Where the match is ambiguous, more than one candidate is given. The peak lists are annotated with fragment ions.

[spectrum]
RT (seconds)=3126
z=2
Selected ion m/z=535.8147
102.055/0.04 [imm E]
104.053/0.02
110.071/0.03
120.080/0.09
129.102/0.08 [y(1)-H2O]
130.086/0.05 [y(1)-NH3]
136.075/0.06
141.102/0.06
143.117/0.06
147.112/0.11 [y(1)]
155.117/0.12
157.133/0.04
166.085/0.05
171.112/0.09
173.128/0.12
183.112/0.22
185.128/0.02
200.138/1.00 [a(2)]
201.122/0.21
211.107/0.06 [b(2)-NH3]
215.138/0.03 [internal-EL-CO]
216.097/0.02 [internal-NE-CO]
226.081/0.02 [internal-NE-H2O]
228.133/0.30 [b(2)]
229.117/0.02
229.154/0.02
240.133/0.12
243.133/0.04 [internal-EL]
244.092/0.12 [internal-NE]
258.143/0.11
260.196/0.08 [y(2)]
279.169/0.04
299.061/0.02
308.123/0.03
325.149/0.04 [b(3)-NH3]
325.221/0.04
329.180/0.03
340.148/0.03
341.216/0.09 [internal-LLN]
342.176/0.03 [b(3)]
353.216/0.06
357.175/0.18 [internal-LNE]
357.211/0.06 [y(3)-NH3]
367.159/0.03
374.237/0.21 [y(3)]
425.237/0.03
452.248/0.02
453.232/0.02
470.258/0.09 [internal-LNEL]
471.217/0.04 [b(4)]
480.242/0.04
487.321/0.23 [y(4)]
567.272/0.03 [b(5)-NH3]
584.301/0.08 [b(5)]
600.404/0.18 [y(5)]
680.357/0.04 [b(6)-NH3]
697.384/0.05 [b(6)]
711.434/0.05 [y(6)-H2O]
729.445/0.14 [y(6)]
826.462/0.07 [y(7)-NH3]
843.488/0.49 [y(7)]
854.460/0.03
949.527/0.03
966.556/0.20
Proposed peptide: NLNELLNIK
How sure: 99%
Also possible: none found
Modified residues: none | Elemental formula: C47H83N13O15 | Calculated mass: 1069.6132 Da | Protein match: ZP domain-containing protein-like (LOC116286477, A0A6P8H8V9) | Location: 197-205 | Termini: one end was not made by the enzyme

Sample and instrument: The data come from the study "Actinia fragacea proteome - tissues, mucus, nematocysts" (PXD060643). The sample was sourced from Actinia fragacea. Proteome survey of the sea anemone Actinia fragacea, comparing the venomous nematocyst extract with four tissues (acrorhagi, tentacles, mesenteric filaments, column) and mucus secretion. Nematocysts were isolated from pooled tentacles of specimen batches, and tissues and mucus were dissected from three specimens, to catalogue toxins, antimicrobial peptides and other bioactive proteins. The sample: extract: SDT buffer protein extract, trypsin digest. Enzymatic digestion was performed using trypsin. Data were collected on Q Exactive HF.